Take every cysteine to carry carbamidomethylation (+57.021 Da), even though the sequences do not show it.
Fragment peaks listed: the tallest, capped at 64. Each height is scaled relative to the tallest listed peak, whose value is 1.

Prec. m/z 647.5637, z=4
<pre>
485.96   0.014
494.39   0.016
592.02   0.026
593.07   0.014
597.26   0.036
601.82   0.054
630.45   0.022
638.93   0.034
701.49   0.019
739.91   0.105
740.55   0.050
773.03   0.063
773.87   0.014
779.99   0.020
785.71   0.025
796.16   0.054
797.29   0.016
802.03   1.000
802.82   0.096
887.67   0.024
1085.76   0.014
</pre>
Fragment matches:
mz,ion
592.02,y16+++
739.91,y20+++
773.03,y21+++
785.71,b22+++
802.03,y22+++
887.67,y16++
Peptide: AISVDDNVPETESKDQKPVADDSK - probable, 90%
Molecular formula: C107H175N29O45
Monoisotopic mass: 2586.2297 Da
Mass error: -1.5 ppm
Bonds covered: 5 of 23
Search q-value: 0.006

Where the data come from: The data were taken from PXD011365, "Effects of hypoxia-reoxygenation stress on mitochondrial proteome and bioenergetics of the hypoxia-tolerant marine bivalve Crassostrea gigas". Taxon: Magallana gigas. The sample: material: gill mitochondria; extract: phosphoprotein-enriched mitochondrial proteins. The digesting enzyme was trypsin. Expect fragment mass errors of up to 0.5 m/z.